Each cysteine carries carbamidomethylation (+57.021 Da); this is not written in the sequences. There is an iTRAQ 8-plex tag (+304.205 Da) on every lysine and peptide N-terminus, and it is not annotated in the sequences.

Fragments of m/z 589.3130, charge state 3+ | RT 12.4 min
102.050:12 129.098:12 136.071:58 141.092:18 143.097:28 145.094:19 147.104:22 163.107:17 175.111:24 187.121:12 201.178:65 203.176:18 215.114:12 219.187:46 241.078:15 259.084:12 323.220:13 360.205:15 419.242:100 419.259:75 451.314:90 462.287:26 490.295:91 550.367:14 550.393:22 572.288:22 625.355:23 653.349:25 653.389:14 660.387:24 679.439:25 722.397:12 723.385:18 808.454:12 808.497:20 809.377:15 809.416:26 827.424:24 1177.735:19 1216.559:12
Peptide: NAYSSMEEVK [99%]
Mods: only the fixed ones
Calculated monoisotopic mass: 1764.9178 Da
Precursor error: -0.3 ppm
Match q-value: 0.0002
Precursor neutral mass: 1764.917 Da
Stretches of unproven order: M6-E7
Explained peaks: 451.314 -> y1, 550.393 -> y2, 679.439 -> y3, 419.259 -> b1, 490.295 -> b2, 653.349 -> b3, 827.424 -> b5, 1216.559 -> b8, 809.416 -> b5-H2O, 625.355 -> a3

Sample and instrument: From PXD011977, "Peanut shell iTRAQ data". Sample origin: Arachis hypogaea. Sample details: run type: fraction series; material: shell; extract: high-pH reversed-phase peptide fraction; itraq channels: mixed treatment conditions. Digestion protease: trypsin. The experiment used TripleTOF 5600 as its mass spectrometer.